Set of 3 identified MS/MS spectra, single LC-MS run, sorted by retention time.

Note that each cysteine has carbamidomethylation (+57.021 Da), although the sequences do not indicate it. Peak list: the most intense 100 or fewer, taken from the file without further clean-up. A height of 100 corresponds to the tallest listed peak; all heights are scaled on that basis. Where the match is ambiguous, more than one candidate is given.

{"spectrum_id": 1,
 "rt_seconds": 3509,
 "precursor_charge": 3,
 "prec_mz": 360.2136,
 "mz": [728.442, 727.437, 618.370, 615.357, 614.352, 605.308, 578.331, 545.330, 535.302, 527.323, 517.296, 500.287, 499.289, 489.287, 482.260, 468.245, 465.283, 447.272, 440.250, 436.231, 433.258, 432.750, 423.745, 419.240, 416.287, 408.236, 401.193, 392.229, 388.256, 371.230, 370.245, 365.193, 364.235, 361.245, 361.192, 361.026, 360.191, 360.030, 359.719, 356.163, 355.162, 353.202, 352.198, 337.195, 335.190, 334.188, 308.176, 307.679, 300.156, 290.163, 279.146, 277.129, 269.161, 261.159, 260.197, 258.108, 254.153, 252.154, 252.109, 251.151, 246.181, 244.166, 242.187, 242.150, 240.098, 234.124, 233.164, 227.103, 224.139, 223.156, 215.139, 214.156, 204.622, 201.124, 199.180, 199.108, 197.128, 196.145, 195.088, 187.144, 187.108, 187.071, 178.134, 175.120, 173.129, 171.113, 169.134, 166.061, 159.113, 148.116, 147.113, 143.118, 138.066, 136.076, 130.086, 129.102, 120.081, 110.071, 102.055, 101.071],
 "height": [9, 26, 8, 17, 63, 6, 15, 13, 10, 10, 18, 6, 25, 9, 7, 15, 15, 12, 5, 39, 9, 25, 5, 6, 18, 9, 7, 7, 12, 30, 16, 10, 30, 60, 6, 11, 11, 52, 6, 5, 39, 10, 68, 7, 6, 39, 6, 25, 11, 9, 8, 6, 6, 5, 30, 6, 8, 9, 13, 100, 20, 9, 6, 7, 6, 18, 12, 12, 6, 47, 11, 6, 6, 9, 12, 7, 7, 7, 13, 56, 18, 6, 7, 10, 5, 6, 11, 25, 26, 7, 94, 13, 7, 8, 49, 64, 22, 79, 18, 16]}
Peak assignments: 147.11 = y1 +K; 260.20 = y2 +L; 388.26 = y3 +Q; 517.30 = y4 +E; 614.35 = y5 +P; 307.68 = y5^2+; 727.44 = y6 +L; 432.75 = y7^2+ +H; 215.14 = b2 +TI; 352.20 = b3 +H; 465.28 = b4 +L; 129.10 = y1-18; 130.09 = y1-17; 242.19 = y2-18; 370.25 = y3-18; 371.23 = y3-17; 499.29 = y4-18; 423.75 = y7-18^2+; 197.13 = b2-18; 334.19 = b3-18; 447.27 = b4-18; 224.14 = b4-18^2+; 187.14 = a2; 199.11 = internal PE-28; 214.16 = internal QL-28; 223.16 = internal IH-28; 227.10 = internal PE; 240.10 = internal EQ-18; 242.15 = internal QL; 251.15 = internal IH; 258.11 = internal EQ; 355.16 = internal PEQ; 364.24 = internal IHL; 468.25 = internal LPEQ; 101.07 = imm. Q; 102.06 = imm. E; 110.07 = imm. H; 148.12 = y1 iso1; 252.15 = internal IH iso1; 335.19 = b3-18 iso1; 353.20 = b3 iso1; 356.16 = internal PEQ iso1; 615.36 = y5 iso1; 728.44 = y6 iso1
ID: TIHLPEQLK
P(correct): 99%

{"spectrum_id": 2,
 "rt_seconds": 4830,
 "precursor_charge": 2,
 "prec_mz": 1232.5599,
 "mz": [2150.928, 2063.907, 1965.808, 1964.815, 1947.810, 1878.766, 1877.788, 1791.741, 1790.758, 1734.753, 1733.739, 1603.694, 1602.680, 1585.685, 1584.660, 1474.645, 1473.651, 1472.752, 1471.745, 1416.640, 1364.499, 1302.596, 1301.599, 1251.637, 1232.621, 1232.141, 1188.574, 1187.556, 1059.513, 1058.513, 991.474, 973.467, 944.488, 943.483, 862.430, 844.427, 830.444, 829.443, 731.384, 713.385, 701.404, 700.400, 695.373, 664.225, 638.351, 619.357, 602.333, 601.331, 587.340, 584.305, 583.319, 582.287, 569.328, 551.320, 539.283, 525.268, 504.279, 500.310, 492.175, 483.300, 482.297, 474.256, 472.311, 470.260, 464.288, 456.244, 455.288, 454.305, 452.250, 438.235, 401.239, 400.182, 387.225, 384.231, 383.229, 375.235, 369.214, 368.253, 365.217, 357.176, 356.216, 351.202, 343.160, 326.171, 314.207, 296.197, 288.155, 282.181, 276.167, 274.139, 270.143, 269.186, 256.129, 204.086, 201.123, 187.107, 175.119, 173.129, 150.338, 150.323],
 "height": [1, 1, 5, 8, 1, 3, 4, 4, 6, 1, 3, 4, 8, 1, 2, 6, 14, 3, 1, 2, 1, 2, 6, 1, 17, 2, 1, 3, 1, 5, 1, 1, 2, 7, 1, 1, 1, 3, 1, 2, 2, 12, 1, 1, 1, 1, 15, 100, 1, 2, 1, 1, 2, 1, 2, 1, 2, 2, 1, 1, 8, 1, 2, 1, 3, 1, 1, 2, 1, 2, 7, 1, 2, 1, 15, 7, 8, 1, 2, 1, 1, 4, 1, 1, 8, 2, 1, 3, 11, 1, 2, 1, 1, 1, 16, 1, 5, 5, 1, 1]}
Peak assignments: 175.12 = y1 +R; 276.17 = y2 +T; 375.24 = y3 +V; 504.28 = y4 +E; 601.33 = y5 +P; 700.40 = y6 +V; 829.44 = y7 +E; 943.48 = y8 +N; 1058.51 = y9 +D; 1187.56 = y10 +E; 1301.60 = y11 +N; 1473.65 = y13 +GD; 1602.68 = y14 +E; 1733.74 = y15 +M; 1790.76 = y16 +G; 1877.79 = y17 +S; 1964.82 = y18 +S; 2150.93 = y20 +SV; 201.12 = b2 +SL; 314.21 = b3 +L; 401.24 = b4 +S; 500.31 = b5 +V; 587.34 = b6 +S; 862.43 = b9 +SGM; 991.47 = b10 +E; 583.32 = y5-18; 584.31 = y5-17; 296.20 = b3-18; 383.23 = b4-18; 482.30 = b5-18; 569.33 = b6-18; 713.39 = b8-18; 844.43 = b9-18; 973.47 = b10-18; 173.13 = a2; 472.31 = a5; 187.11 = internal SV; 256.13 = internal SVS-18; 274.14 = internal SVS; 326.17 = internal EVP; 343.16 = internal NEV; 387.23 = internal LSVS; 384.23 = b4-18 iso1; 483.30 = b5-18 iso1; 602.33 = y5 iso1; 701.40 = y6 iso1; 830.44 = y7 iso1; 944.49 = y8 iso1; 1059.51 = y9 iso1; 1302.60 = y11 iso1; 1474.65 = y13 iso1; 1603.69 = y14 iso1; 1734.75 = y15 iso1; 1965.81 = y18 iso1
ID: SLLSVSSGMEGDNEDNEVPEVTR
P(correct): 99%

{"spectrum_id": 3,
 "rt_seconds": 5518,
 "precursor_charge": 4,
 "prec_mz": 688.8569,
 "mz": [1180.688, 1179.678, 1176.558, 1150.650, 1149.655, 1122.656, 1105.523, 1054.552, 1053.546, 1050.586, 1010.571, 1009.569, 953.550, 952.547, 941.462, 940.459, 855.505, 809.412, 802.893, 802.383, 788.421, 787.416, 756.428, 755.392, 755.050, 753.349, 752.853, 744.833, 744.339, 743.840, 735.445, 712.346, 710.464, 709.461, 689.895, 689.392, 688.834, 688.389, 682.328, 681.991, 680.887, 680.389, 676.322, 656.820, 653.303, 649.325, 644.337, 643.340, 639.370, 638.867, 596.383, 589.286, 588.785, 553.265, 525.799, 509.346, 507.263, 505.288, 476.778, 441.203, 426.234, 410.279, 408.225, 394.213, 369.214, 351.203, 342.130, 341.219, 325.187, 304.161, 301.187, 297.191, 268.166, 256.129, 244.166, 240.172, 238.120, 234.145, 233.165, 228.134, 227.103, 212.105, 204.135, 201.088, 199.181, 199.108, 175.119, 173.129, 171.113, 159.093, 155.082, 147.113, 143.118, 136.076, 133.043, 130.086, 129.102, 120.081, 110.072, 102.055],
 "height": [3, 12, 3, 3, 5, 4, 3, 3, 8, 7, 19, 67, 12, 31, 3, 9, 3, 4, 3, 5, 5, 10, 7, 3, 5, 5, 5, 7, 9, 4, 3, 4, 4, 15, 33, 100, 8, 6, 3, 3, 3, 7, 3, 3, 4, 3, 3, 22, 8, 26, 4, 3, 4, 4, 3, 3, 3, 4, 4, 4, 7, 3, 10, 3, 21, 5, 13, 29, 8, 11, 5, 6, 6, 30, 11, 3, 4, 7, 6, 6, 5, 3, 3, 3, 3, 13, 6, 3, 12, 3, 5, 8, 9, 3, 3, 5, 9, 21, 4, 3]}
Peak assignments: 147.11 = y1 +K; 234.15 = y2 +S; 507.26 = y4 +CL; 1105.52 = y10; 553.27 = y10^2+; 1176.56 = y11 +A; 588.79 = y11^2+; 653.30 = y12^2+ +E; 752.85 = y14^2+ +QA; 802.38 = y15^2+ +V; 681.99 = y19^3+; 297.19 = b3 +KPA; 410.28 = b4 +L; 509.35 = b5 +V; 596.38 = b6 +S; 709.46 = b7 +I; 1050.59 = b10 +PED; 525.80 = b10^2+; 1149.66 = b11 +V; 129.10 = y1-18; 130.09 = y1-17; 743.84 = y14-18^2+; 744.34 = y14-17^2+; 680.39 = b13-17^2+; 102.06 = imm. E; 110.07 = imm. H; 133.04 = imm. C(cam); 589.29 = y11^2+ iso1; 680.89 = b13-17^2+ iso1; 682.33 = y19^3+ iso1; 710.46 = b7 iso1; 753.35 = y14^2+ iso1; 1150.65 = b11 iso1
ID: KPALVSIPEDVVQAEAGGM[Oxidation]HTVCLSK
P(correct): 99%
Probable co-eluting peptide: TPGIGPVLPLEER (2+, m/z 689.39): 175.12 = y1; 199.11 = b2; 256.13 = b3; 304.16 = y2; 369.21 = b4; 426.23 = b5; 643.34 = y5; 735.45 = b8; 756.43 = y6; 952.55 = y8; 1009.57 = y9; 1122.66 = y10; 1179.68 = y11

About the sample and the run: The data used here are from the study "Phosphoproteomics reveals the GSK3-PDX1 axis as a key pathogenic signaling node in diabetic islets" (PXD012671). Species in the dataset: Homo sapiens and Mus musculus. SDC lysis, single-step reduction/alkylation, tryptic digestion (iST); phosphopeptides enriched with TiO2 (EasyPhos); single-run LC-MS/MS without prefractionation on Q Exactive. The digest was prepared with trypsin. Which instrument and fragmentation? Q Exactive and HCD.